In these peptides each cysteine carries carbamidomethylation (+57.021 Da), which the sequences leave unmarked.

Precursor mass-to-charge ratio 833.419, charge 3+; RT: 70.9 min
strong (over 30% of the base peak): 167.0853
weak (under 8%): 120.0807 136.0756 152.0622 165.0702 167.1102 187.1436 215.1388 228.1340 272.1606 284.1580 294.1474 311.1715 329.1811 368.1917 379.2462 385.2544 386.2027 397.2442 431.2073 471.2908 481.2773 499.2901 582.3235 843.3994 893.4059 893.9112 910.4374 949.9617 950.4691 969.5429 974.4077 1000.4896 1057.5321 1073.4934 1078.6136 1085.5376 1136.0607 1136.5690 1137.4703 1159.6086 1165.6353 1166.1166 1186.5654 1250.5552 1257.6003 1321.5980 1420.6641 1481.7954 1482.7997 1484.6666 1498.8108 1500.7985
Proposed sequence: GGLTGLTLTSLYALYNNWEHM(+15.99)K
Certainty: 99%
Chemical formula: C113H172N28O34S
Explained intensity: 31%
Backbone bonds with an ion: 13 of 21
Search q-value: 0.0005
Source protein: Mitochondrial import inner membrane translocase subunit Tim23 (TIMM23, O14925)
Order taken from the database: G1-L3, T9-L11, N16-E19, M21-K22
Annotated peaks:
m/z 136.0756: Y immonium
m/z 228.1340: b3
m/z 272.1606: internal-GLT
m/z 294.1474: y2
m/z 311.1715: b4-18
m/z 329.1811: b4
m/z 368.1917: b5-18
m/z 386.2027: b5
m/z 431.2073: y3
m/z 471.2908: a6
m/z 481.2773: b6-18
m/z 499.2901: b6
m/z 582.3235: b7-18
m/z 893.4059: y14(2+)
m/z 893.9112: y14(2+) 13C
m/z 949.9617: y15(2+)
m/z 950.4691: y15(2+) 13C
m/z 974.4077: y7
m/z 1000.4896: y16(2+)
m/z 1085.5376: y18(2+)
m/z 1136.0607: y19(2+)
m/z 1136.5690: y19(2+) 13C
m/z 1137.4703: y8
m/z 1186.5654: y9-64
m/z 1250.5552: y9
m/z 1257.6003: y10-64
m/z 1321.5980: y10
m/z 1420.6641: y11-64
m/z 1484.6666: y11

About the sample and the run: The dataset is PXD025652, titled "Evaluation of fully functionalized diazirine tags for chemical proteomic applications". The analysed material came from Homo sapiens. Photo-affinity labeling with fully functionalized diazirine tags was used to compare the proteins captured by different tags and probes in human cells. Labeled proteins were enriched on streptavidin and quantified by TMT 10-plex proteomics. Digest: trypsin. Run on Orbitrap Fusion Lumos, fragmented with HCD.